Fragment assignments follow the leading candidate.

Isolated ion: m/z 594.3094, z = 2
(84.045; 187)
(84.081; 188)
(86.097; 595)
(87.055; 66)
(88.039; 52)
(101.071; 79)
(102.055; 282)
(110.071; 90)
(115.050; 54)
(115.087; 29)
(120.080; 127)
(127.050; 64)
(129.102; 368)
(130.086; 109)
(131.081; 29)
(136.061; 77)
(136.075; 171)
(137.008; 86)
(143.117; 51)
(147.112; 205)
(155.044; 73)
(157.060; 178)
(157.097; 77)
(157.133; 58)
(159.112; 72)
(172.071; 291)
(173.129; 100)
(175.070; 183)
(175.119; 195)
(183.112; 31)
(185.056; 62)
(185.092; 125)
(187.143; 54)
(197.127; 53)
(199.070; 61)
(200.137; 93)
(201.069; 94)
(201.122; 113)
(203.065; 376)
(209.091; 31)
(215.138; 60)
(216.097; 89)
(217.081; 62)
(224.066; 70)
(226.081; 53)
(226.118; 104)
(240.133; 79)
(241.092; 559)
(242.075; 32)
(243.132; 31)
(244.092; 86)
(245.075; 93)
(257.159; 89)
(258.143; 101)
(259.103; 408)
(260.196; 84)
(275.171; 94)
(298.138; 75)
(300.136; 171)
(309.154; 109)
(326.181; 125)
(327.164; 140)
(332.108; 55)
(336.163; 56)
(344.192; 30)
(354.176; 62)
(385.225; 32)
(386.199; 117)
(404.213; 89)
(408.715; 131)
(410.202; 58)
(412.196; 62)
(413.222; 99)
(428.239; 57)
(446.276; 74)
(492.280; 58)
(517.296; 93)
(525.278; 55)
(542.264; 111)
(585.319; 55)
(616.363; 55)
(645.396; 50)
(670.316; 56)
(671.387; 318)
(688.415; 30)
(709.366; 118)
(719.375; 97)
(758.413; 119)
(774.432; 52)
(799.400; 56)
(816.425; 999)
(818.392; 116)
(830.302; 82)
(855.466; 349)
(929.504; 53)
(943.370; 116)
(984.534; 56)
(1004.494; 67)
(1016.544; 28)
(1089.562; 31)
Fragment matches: 147.112 = y1; 275.171 = y2; 404.213 = y3; 517.296 = y4; 616.363 = y5; 719.375 = y6; 816.425 = y7; 408.715 = y7++; 929.504 = y8; 1016.544 = y9; 172.071 = b2; 259.103 = b3; 129.102 = y1-H2O; 130.086 = y1-NH3; 257.159 = y2-H2O; 258.143 = y2-NH3; 386.199 = y3-H2O; 799.400 = y7-NH3; 155.044 = b2-NH3; 241.092 = b3-H2O; 242.075 = b3-NH3; 354.176 = b4-H2O; 300.136 = internal-PCV; 413.222 = internal-LPCV; 542.264 = internal-PCVLE; 670.316 = internal-PCVLEQ; 84.045 = immonium E-H2O; 84.081 = immonium K-NH3; 86.097 = immonium L/I; 87.055 = immonium N; 101.071 = immonium Q; 102.055 = immonium E
Putative peptide: GNSLPCVLEQK (very high)
Theoretical neutral mass: 1186.6016 Da
Precursor mass error: +2.2 ppm
Explained intensity: 49%
Bond coverage: 9 of 10
Residues the ladder does not order: G1-N2

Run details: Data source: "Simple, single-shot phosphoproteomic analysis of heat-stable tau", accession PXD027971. The study covers Macaca mulatta and Rattus norvegicus. Sample conditions: material: dorsolateral prefrontal cortex; time: 25.3 years of age; age group: aged; extract: heat-stable fraction, total lysate (unenriched). The protease used was trypsin. Source instrument: Q Exactive.